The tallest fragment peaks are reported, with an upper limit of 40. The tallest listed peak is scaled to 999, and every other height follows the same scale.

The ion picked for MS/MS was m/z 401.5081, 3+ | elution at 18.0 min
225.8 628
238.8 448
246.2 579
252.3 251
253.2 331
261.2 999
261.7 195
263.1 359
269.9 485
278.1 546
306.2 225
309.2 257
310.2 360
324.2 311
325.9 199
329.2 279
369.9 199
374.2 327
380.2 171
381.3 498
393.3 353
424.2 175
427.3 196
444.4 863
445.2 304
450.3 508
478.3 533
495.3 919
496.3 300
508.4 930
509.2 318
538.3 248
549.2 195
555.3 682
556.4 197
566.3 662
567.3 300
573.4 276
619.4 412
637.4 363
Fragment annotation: 246.2 y2 +VK | 393.3 y3 +M[Oxidation] | 508.4 y4 +D | 637.4 y5 +E | 324.2 b3 +ADH | 381.3 b4 +G | 495.3 b5 +N | 306.2 b3-18 | 566.3 b6 or y10^2+ | 496.3 b5 iso1 | 509.2 y4 iso1
Interpretation: ADHGNAEDM[Oxidation]VK (0.99)
Monoisotopic mass: 1201.5034 Da
Share of listed intensity explained: 33%
Backbone bonds with an ion: 7 of 10
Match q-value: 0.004
Measured neutral mass: 1201.502 Da
Order not fixed by the main ion series: A1-H3, V10-K11

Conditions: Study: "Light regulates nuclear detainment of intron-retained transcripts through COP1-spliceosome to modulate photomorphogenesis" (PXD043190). Species of origin: Arabidopsis thaliana. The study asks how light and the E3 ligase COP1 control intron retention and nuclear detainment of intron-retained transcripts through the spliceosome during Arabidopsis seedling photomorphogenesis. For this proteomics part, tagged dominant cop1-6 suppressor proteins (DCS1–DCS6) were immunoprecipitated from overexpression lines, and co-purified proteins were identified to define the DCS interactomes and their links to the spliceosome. Conditions of this sample: genotype: DCS4 overexpression (Flag tag); treatment: immunoprecipitation bait DCS4 (Flag tag). Proteins were cut into peptides with trypsin. Peptides were fragmented with HCD and the spectra were recorded on Orbitrap Fusion. Fragment m/z values are accurate only to about 0.5.